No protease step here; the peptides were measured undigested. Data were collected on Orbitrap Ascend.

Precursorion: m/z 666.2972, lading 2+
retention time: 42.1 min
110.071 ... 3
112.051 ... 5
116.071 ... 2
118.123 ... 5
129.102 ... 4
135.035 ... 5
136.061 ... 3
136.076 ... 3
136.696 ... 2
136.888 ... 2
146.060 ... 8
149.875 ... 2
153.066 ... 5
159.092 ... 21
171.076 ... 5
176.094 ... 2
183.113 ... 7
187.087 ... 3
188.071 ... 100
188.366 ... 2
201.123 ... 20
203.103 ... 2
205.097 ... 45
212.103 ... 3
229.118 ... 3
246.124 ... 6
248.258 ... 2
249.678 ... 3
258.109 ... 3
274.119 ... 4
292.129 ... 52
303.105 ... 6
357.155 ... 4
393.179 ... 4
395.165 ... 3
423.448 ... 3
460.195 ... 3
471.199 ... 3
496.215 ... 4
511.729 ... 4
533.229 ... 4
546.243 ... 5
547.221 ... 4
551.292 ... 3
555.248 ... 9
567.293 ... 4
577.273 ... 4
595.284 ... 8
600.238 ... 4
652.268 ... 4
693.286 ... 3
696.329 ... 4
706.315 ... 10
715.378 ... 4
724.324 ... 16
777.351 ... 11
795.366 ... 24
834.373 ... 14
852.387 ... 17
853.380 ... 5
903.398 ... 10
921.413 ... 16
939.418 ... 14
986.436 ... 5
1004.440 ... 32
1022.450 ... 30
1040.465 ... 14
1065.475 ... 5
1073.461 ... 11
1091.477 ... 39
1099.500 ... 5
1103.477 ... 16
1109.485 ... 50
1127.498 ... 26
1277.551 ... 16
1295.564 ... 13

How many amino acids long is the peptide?
It has 12 residues.

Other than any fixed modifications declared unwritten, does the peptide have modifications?
None.

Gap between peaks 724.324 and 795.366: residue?
The separation is 71.042, consistent with alanine (A) at residue mass 71.037.

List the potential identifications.
EVTQHEAGSTSW [0.99]

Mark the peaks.
110.071 imm. H
159.092 imm. W
187.087 y1-18
201.123 a2
205.097 y1
229.118 b2
258.109 int(EAG)
274.119 y2-18
292.129 y2
393.179 y3
395.165 int(QHE)
496.215 int(TQHE)
511.729 b10-18(2+)
555.248 b11-18(2+)
567.293 a5
577.273 b5-18
595.284 b5
696.329 a6
706.315 b6-18
724.324 b6
777.351 b7-18
795.366 b7
834.373 b8-18
852.387 b8
921.413 b9-18
939.418 b9
1022.450 b10-18
1040.465 b10
1099.500 a11
1103.477 y10
1109.485 b11-18
1127.498 b11

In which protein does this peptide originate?
Protein unc-13 homolog D (UNC13D, Q70J99), residues 312 to 323.